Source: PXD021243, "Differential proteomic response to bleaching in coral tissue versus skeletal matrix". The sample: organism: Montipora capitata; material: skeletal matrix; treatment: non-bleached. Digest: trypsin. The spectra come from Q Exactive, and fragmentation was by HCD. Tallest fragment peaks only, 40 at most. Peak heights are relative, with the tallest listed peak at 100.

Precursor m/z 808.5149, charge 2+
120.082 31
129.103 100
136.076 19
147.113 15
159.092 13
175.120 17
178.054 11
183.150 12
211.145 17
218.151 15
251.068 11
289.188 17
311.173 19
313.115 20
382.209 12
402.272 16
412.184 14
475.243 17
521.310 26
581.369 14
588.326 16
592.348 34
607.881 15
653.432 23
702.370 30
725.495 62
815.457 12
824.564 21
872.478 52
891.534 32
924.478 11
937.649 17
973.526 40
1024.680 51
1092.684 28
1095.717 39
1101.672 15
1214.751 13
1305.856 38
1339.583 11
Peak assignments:
| m/z | ion |
|---|---|
| 147.113 | y1 +K |
| 218.151 | y2 +A |
| 289.188 | y3 +A |
| 402.272 | y4 +L |
| 725.495 | y7 +PLI |
| 824.564 | y8 +V |
| 937.649 | y9 +L |
| 1024.680 | y10 +S |
| 1095.717 | y11 +A |
| 1305.856 | y13 +PL |
| 653.432 | y13++ |
| 311.173 | b3 +[Gln->pyro-Glu]-QAK |
| 521.310 | b5 +PL |
| 592.348 | b6 +A |
| 891.534 | b9 +SLV |
| 1101.672 | b11 +PL |
| 1214.751 | b12 +I |
| 607.881 | b12++ |
| 129.103 | y1-H2O |
| 183.150 | internal PL-CO |
| 211.145 | internal PL |
| 581.369 | internal PLASLV |
Top hit: [Gln->pyro-Glu]-QAKPLASLVPLILAAK - 99%
Molecular formula: C77H134N18O19
Calculated mass: 1615.0073 Da
Mass error: +4.9 ppm
Bonds covered: 11 of 15